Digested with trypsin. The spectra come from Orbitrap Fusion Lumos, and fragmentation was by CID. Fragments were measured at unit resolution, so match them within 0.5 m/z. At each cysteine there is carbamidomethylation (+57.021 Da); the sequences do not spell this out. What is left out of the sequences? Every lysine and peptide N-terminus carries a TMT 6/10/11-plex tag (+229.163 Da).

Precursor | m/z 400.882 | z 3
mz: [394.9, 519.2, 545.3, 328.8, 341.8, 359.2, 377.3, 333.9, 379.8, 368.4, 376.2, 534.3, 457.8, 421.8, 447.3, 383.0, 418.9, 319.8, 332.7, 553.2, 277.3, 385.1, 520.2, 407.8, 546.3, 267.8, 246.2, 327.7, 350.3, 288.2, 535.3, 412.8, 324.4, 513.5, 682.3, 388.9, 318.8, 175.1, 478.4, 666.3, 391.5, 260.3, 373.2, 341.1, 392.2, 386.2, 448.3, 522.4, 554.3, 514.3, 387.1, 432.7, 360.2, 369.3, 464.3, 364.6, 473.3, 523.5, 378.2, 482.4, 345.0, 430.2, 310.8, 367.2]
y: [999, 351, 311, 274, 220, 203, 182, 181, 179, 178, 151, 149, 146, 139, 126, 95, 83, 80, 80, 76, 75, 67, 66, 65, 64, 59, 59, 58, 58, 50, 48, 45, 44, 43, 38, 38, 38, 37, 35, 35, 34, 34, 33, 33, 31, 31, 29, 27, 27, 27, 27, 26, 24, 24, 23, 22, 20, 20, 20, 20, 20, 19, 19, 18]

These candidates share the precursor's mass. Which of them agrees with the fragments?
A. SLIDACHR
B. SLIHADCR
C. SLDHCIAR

Answer: C
How many b and y ions match? 4 for A, 6 for B and 14 for C.

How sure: 0.99
Annotation:
m/z 175.1: y1
m/z 246.2: y2
m/z 328.8: y5 2+
m/z 341.8: b4 2+
m/z 359.2: y3
m/z 360.2: y3 iso1
m/z 377.3: y6-H2O 2+
m/z 394.9: parent-H2O 3+
m/z 421.8: b5 2+
m/z 430.2: b2
m/z 519.2: y4
m/z 520.2: y4 iso1
m/z 545.3: b3
m/z 546.3: b3 iso1
m/z 682.3: b4